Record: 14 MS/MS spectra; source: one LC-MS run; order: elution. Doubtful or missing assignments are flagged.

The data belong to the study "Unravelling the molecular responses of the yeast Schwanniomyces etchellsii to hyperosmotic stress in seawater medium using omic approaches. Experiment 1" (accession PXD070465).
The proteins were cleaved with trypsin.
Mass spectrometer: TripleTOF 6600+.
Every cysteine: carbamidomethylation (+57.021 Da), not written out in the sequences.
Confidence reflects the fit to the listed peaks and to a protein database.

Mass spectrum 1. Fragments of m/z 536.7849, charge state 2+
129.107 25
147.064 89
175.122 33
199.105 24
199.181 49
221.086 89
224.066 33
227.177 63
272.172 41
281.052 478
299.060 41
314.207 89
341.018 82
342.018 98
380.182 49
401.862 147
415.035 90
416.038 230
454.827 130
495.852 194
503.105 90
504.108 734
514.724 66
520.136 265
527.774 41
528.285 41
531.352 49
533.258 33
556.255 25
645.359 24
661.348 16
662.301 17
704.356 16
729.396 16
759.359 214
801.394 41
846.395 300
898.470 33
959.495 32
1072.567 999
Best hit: LLSPEDKDR
Confidence: very high, 99%
Molecular formula: C45H77N13O17 | Matched intensity: 37% | Bond coverage: 6 of 8
Marked peaks:
175.122: y1
199.181: a2
227.177: b2
314.207: b3
380.182: y6^2
527.774: parent-18^2
533.258: y4
662.301: y5
759.359: y6
846.395: y7
959.495: y8
1072.567: parent

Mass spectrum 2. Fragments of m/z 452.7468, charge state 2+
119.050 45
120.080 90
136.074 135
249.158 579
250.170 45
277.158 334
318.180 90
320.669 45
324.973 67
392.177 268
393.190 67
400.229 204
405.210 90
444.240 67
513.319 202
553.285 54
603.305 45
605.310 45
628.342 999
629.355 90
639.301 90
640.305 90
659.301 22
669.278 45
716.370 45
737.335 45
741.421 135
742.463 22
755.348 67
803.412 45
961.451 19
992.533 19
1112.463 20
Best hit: YLDLPQR
Confidence: high, 95%
Molecular formula: C41H65N11O12 | Matched intensity: 69% | Bond coverage: 4 of 6
Marked peaks:
136.074: immonium Y
249.158: a2
277.158: b2
392.177: b3
400.229: y3
444.240: parent-17^2
513.319: y4
628.342: y5
741.421: y6

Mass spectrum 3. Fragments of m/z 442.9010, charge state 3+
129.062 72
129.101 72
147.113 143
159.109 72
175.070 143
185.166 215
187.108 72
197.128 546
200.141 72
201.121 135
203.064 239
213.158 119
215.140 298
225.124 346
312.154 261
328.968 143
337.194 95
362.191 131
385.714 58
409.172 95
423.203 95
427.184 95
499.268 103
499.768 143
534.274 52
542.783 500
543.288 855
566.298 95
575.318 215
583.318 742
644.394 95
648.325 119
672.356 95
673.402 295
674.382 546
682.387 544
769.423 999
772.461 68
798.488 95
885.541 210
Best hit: ELSDISVEGHLK
Confidence: very high, 99%
Molecular formula: C57H95N15O21 | Matched intensity: 52% | Bond coverage: 6 of 11
Marked peaks:
129.101: y1-18
147.113: y1
175.070: int(SD-28)
187.108: int(SV)
201.121: int(LS)
203.064: int(SD)
215.140: a2
225.124: b2-18
312.154: b3-18
362.191: y10^3
427.184: b4-18
499.268: y9^2
534.274: y10-17^2
542.783: y10^2
583.318: y5
682.387: y6
769.423: y7

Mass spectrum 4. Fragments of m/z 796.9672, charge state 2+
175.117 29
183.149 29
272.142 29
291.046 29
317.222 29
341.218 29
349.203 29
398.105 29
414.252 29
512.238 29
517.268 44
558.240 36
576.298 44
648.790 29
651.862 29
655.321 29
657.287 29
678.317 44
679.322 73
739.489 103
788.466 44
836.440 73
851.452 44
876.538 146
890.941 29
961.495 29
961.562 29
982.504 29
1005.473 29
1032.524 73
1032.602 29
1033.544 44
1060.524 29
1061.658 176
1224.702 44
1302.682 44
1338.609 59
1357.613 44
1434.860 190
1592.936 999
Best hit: SAPLYGKHPLQLLR
Confidence: high, 90%
Molecular formula: C74H121N21O18 | Matched intensity: 27% | Bond coverage: 6 of 13
Marked peaks:
175.117: y1
739.489: y6
788.466: parent-17^2
836.440: b8-18
876.538: y7
1061.658: y9
1224.702: y10
1434.860: y12

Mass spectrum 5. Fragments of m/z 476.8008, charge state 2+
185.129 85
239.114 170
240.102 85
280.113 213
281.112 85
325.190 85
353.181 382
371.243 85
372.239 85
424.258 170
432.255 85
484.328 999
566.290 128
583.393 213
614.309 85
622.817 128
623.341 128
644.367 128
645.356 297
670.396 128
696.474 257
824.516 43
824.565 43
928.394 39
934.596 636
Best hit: QQLVPVLR
Confidence: high, 90%
Molecular formula: C43H77N13O11 | Matched intensity: 44% | Bond coverage: 3 of 7
Marked peaks:
239.114: b2-18
240.102: b2-17
353.181: b3-17
484.328: y4
583.393: y5
696.474: y6

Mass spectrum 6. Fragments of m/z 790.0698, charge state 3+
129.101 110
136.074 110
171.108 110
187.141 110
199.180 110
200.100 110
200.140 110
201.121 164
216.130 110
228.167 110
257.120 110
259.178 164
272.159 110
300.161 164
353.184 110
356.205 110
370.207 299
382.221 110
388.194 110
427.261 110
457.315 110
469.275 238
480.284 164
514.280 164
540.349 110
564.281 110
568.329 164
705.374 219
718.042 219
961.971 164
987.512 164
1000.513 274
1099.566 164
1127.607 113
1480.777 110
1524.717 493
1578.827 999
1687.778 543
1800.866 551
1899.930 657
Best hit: LGAQVVLYGDDFDAAKKECLR
Confidence: high, 90%
Molecular formula: C104H166N28O33S | Matched intensity: 39% | Bond coverage: 6 of 20
Marked peaks:
136.074: immonium Y
200.140: int(AK)
370.207: b4
469.275: b5
705.374: y5
1524.717: y13
1687.778: y14
1800.866: y15
1899.930: y16

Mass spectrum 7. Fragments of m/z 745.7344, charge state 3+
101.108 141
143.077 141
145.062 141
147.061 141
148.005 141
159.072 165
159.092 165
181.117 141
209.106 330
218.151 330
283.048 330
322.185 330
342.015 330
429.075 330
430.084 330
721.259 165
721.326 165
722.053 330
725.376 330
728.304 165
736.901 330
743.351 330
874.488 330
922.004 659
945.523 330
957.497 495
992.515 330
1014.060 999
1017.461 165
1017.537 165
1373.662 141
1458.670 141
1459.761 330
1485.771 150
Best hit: AHLAEIQVNGGSIADKVQWAK
Confidence: high, 90%
Molecular formula: C99H159N29O30 | Matched intensity: 48% | Bond coverage: 7 of 20
Marked peaks:
101.108: immonium K
145.062: int(GS)
159.092: immonium W
209.106: b2
218.151: y2
322.185: b3
736.901: y14^2
874.488: y7
922.004: y17^2
945.523: y8
957.497: y18^2
1014.060: y19^2

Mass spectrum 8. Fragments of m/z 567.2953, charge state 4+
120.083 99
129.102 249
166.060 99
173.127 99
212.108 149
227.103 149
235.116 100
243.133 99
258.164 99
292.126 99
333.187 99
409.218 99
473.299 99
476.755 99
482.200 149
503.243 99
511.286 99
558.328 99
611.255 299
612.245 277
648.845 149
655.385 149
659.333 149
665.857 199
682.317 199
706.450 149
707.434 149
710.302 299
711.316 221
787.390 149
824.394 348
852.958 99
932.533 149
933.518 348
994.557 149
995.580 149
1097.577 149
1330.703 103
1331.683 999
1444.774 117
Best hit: HGETGEVLIPHFEIEQFRK
Confidence: low, 60%
Marked peaks:
120.083: immonium F
129.102: y1-18
482.200: b5
659.333: b12^2
665.857: y10^2
682.317: a7
710.302: b7
1330.703: y10

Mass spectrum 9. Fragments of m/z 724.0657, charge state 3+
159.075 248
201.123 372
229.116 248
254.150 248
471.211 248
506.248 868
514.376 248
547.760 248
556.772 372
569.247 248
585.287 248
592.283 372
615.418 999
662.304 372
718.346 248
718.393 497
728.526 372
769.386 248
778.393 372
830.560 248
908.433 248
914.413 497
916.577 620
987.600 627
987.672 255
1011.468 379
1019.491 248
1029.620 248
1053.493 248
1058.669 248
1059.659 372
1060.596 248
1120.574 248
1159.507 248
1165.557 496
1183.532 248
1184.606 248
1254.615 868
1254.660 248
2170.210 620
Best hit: SATLRHDTETAASTITLLLR
Confidence: high, 90%
Molecular formula: C92H160N28O32 | Matched intensity: 52% | Bond coverage: 7 of 19
Marked peaks:
159.075: b2
506.248: b9^2
514.376: y4
547.760: b10-18^2
556.772: b10^2
592.283: b11^2
615.418: y5
718.393: parent-17^3
769.386: b15-18^2
778.393: b15^2
916.577: y8
987.600: y9
1011.468: b9
1058.669: y10
1165.557: b11-18
1254.615: b12

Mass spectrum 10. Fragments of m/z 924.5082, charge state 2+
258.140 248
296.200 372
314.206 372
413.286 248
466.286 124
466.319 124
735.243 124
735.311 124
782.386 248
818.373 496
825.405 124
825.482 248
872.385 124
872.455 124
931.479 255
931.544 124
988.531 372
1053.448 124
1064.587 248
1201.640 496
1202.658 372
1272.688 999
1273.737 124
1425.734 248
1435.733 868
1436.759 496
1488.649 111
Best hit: ISLVYANVTEEDILLR
Confidence: high, 90%
Molecular formula: C83H138N20O27 | Matched intensity: 44% | Bond coverage: 5 of 15
Marked peaks:
296.200: b3-18
314.206: b3
988.531: y8
1201.640: y10
1272.688: y11
1435.733: y12

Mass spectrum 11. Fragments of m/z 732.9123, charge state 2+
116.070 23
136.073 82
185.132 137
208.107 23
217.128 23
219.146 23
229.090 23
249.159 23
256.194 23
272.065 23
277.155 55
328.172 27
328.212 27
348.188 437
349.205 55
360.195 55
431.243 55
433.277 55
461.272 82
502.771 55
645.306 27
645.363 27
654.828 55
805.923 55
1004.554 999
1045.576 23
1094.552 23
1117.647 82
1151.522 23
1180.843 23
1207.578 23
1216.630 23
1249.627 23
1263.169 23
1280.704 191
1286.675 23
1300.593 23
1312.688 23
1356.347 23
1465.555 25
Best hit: AIYLPLSYLAANR
Confidence: high, 90%
Molecular formula: C69H109N17O18 | Matched intensity: 75% | Bond coverage: 5 of 12
Marked peaks:
136.073: immonium Y
185.132: b2
249.159: int(IY-28)
277.155: int(IY)
348.188: b3
360.195: y3
431.243: y4
461.272: b4
502.771: y9^2
645.363: int(PLSYLA)
1004.554: y9
1117.647: y10
1280.704: y11

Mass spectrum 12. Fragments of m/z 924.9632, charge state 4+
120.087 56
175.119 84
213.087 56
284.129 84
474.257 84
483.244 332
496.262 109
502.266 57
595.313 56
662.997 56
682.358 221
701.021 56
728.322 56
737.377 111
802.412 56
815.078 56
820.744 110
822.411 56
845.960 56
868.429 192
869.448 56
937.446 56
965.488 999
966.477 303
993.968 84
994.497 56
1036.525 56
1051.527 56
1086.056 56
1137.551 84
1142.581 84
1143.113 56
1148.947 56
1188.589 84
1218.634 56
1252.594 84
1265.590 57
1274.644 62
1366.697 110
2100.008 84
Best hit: LAPYGGFSKPSLEDGILSHSNIFETAPWSVASYR
Confidence: high, 90%
Molecular formula: C170H250N42O51 | Matched intensity: 53% | Bond coverage: 11 of 33
Marked peaks:
175.119: y1
483.244: y8^2
502.266: b5
595.313: y5
682.358: y6
868.429: y7
965.488: y8
1036.525: y9
1086.056: b21^2
1137.551: y10
1142.581: b22^2
1218.634: b12
1366.697: b26^2

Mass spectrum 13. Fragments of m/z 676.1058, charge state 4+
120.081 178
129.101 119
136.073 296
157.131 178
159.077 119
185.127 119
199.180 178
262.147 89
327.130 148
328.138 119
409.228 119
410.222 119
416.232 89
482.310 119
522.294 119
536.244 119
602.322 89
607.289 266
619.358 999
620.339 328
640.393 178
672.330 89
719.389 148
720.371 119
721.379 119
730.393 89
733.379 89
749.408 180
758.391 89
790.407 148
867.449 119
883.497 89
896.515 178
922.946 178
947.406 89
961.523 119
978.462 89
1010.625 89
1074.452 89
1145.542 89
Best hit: ILATGAIAAGGLYYYDQNVQPIFSR
Confidence: high, 90%
Molecular formula: C125H189N31O36 | Matched intensity: 52% | Bond coverage: 6 of 24
Marked peaks:
120.081: immonium F
136.073: immonium Y
157.131: int(LA-28)
159.077: int(TG)
185.127: int(LA)
199.180: a2
262.147: y2
327.130: int(YY)
409.228: y3
522.294: y4
602.322: y5-17
619.358: y5
640.393: b7
730.393: y6-17
896.515: b11
922.946: y15-18^2

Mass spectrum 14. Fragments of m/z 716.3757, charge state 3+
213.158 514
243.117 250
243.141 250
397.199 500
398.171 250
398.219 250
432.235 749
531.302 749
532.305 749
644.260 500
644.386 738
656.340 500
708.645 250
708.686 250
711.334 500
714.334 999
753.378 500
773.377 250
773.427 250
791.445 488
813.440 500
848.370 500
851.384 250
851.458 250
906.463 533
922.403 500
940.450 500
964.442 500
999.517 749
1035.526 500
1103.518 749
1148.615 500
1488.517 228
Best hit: IPTSSNNVSVLEDFIVWAR
Confidence: high, 90%
Molecular formula: C97H151N25O30 | Matched intensity: 35% | Bond coverage: 7 of 18
Marked peaks:
432.235: y3
531.302: y4
644.386: y5
714.334: b7
791.445: y6
999.517: b10
1035.526: y8
1148.615: y9